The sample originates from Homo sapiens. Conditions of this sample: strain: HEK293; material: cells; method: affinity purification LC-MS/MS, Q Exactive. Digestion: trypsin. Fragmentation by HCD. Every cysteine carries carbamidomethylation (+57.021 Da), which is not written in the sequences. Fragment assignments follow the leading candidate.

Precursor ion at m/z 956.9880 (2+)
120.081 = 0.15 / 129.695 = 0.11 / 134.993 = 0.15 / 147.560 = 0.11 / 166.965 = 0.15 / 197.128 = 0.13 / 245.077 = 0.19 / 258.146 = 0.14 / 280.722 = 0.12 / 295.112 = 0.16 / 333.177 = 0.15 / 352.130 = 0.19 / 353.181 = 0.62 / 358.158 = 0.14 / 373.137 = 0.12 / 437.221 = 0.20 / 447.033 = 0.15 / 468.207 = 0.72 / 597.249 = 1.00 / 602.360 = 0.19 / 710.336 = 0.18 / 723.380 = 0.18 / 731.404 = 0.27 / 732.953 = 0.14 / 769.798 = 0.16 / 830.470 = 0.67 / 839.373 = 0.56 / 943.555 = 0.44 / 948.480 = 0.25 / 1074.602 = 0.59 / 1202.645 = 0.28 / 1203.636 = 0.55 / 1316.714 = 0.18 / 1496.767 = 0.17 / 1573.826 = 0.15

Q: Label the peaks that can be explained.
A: {"197.13": "a2", "245.08": "int(DE)", "258.15": "y2-H2O", "333.18": "y3", "353.18": "b3", "358.16": "int(DEL)", "373.14": "int(QDE)", "468.21": "b4", "597.25": "b5", "602.36": "y5", "710.34": "b6", "723.38": "y12^2", "731.40": "y6", "830.47": "y7", "839.37": "b7", "943.56": "y8", "948.48": "precursor-NH3^2", "1074.60": "y9", "1203.64": "y10", "1316.71": "y11"}

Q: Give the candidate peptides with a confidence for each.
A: (pyro)-QLQDELEMLVERLGEK 0.99

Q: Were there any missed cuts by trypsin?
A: The sequence shows 1: after R12.

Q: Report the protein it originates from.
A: 26S proteasome non-ATPase regulatory subunit 2 (PSMD2, Q13200), residues 51 to 66.

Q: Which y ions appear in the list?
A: y3, y5, y6, y7, y8, y9, y10, y11 and y12.

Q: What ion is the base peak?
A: The signal at m/z 597.249 corresponds to b5, namely the first 5 residues (QLQDE), charge 1+.